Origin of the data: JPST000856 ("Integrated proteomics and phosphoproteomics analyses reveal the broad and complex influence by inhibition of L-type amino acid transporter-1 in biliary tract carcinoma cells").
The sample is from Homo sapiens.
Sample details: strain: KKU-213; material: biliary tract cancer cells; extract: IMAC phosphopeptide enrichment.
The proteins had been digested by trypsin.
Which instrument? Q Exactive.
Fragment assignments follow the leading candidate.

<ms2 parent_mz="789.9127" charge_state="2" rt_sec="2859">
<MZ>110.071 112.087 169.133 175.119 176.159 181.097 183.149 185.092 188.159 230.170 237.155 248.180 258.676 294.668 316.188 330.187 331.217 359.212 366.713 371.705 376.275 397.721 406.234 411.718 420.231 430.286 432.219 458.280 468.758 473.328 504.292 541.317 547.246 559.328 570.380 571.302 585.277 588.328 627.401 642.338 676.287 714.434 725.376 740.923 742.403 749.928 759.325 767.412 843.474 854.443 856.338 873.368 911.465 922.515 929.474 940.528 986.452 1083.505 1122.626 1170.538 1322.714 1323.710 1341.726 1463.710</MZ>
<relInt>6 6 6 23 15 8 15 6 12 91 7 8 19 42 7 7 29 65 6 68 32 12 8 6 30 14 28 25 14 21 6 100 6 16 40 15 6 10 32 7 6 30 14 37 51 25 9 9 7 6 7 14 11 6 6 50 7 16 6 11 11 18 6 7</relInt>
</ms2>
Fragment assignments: b3-H3PO4 = 541.317; cleaved tag = 230.170; b1 = 359.212; y7 = 940.528; y3 = 570.380; precursor-H3PO4^2 = 740.923; y1 = 376.275; y4 = 627.401; y5 = 714.434; a1 = 331.217; b2 = 458.280; y2 = 473.328; a2 = 430.286; b7-H3PO4 = 911.465; b5-H3PO4 = 767.412; y6 = 843.474; b6-H3PO4 = 854.443; y9-H3PO4 = 1122.626; y7-H2O = 922.515
Peptide matches: {"[+229.1629]-EVT[+79.9663]PESGPPK[+229.1629]": "99%"}
Modified residues: a TMT 6/10/11-plex tag on the N-terminus, phosphorylation on T3 and a TMT 6/10/11-plex tag on K10 | Theoretical neutral mass: 1577.8108 Da | Mass error: +0.0 ppm | Explained intensity: 49% | Cleavages seen: 9 of 9 | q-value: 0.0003 | From protein: 28S rRNA (cytosine(4447)-C(5))-methyltransferase (NOP2, P46087) | Position in protein: 193-202 | Observed mass: 1577.811 Da | Order taken from the database: none